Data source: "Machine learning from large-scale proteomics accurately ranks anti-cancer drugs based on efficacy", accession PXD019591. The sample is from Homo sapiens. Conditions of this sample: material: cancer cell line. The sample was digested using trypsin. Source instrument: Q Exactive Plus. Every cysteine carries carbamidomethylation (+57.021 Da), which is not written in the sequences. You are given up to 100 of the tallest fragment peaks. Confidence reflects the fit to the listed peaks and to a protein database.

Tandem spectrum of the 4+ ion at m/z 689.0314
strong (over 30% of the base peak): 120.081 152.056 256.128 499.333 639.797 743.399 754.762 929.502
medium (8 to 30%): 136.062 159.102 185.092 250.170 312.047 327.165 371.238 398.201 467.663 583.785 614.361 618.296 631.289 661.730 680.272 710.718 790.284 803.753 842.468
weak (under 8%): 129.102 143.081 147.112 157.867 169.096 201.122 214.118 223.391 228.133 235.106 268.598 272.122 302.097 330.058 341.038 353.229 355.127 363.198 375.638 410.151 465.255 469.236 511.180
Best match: AAAAAAAGDS(+79.97)DS(+79.97)WDADAFSVEDPVRK
Assignment confidence: 90%
Precursor mass error: -3.3 ppm
Explained intensity: 41%
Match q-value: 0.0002
Protein: Eukaryotic translation initiation factor 3 subunit J (EIF3J, O75822)
Protein positions: 2-27
Organism: Homo sapiens
Observed mass: 2752.096 Da
Order not shown by the fragments: A4-F18, P23-R25
Interpreted peaks: 120.081 = immonium F; 129.102 = y1-H2O+; 143.081 = b2+; 147.112 = y1+; 214.118 = b3+; 250.170 = y4++; 302.097 = internal DAD; 353.229 = internal PVR; 363.198 = y6-H2O++; 465.255 = y8++; 499.333 = y4+; 614.361 = y5+; 743.399 = y6+; 842.468 = y7+; 929.502 = y8+